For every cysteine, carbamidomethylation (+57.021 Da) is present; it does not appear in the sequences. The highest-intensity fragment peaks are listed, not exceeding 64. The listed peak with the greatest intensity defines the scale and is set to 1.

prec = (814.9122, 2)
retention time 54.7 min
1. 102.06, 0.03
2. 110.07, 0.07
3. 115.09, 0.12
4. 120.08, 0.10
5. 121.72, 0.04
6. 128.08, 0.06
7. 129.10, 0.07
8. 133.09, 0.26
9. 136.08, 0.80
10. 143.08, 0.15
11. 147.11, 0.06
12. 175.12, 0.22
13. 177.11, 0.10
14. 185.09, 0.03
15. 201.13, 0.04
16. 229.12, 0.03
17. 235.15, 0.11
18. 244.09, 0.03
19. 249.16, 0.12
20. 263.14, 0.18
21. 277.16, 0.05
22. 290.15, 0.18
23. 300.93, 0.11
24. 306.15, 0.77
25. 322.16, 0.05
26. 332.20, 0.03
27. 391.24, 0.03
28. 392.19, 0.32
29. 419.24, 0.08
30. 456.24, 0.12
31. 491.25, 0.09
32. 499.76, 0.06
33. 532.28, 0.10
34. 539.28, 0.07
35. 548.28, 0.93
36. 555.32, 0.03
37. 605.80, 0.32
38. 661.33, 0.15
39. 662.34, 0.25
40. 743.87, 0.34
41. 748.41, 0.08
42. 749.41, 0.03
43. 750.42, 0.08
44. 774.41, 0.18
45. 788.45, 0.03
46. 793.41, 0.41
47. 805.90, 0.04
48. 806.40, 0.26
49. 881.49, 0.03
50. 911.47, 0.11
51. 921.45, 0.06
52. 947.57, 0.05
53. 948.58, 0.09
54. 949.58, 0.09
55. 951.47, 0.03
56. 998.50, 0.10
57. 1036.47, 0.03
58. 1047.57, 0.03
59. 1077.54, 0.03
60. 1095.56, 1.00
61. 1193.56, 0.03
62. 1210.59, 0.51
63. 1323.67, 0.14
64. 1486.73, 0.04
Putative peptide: (+43.01)-VYIDPSHLELEDR (confidence 85%)
PTMs: carbamylation on the N-terminus | Calculated monoisotopic mass: 1627.7842 Da | Error: +15.7 ppm | Intensity explained: 77% | Protein: Small ribosomal subunit protein uS5 (rpsE, A0AAW9JV27) | Location: 2-14 | Organism: Carnobacterium maltaromaticum | Order taken from the database: L10-E11
Marked peaks: 102.06 E immonium, 110.07 H immonium, 115.09 a1, 136.08 Y immonium, 143.08 b1, 175.12 y1, 185.09 int(PS), 201.13 int(ID-CO), 229.12 int(ID), 249.16 int(YI-CO), 277.16 int(YI), 290.15 y2, 306.15 b2, 322.16 int(PSH), 391.24 a3, 392.19 int(YID), 456.24 y7++, 499.76 y8++, 532.28 y4, 539.28 y9-H2O++, 548.28 y9++, 605.80 y10++, 661.33 y5, 662.34 y11++, 743.87 y12++, 774.41 y6, 805.90 precursor-H2O++, 806.40 precursor-NH3++, 911.47 y7, 998.50 y8, 1077.54 y9-H2O, 1095.56 y9, 1193.56 y10-NH3, 1210.59 y10, 1323.67 y11, 1486.73 y12

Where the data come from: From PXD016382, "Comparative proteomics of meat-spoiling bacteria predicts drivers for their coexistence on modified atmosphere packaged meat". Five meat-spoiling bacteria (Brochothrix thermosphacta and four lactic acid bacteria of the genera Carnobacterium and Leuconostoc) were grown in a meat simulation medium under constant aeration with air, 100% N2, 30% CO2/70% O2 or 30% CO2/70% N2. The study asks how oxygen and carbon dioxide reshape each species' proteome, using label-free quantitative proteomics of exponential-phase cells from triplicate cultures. Recorded for this sample: material: bacterial cells; medium: meat simulation medium; time: exponential growth phase. Digestion protease: trypsin. Fragmentation was carried out by HCD, with Q Exactive HF-X as the instrument.